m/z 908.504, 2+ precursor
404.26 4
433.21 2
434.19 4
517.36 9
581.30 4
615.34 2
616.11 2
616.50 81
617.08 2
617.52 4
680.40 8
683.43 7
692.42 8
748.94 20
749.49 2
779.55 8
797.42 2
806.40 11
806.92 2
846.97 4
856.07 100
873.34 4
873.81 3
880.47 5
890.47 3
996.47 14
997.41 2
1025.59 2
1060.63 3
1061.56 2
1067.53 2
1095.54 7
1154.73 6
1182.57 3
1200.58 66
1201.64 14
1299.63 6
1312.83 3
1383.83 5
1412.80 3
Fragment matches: y4 = 433.21, y12 = 1200.58, y13 = 1299.63, y14 = 1412.80, b1 = 404.26, b2 = 517.36, b3 = 616.50, b7 = 1025.59, b8 = 1154.73, b10 = 1312.83, b11 = 1383.83, y12-H2O = 1182.57, y12 isotope = 1201.64
Assignment: (+304.21)-VIVPPNTEGTALDVS - 0.99
Elemental formula: C74[13C]7H135N17[15N]2O27
Monoisotopic mass: 1814.9950 Da
Bonds covered: 7 of 14
From protein: Putative secreted protein (KY5_0310c, A0A291Q1F6)
Location: 590-604
Precursor neutral mass: 1814.993 Da

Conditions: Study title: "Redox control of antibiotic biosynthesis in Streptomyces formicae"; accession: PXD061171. The sample is from Streptomyces formicae. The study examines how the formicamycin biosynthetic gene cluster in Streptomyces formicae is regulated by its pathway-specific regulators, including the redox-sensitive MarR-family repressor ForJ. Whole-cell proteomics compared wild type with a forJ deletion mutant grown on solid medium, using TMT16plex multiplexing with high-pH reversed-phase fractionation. Recorded for this sample: material: whole-cell biomass; medium: SFM agar; time: 5 days growth. Proteins were proteolysed with trypsin. The instrument in this experiment was Orbitrap Eclipse; ions were fragmented by CID. Low-resolution MS/MS; allow 0.5 m/z on fragment masses.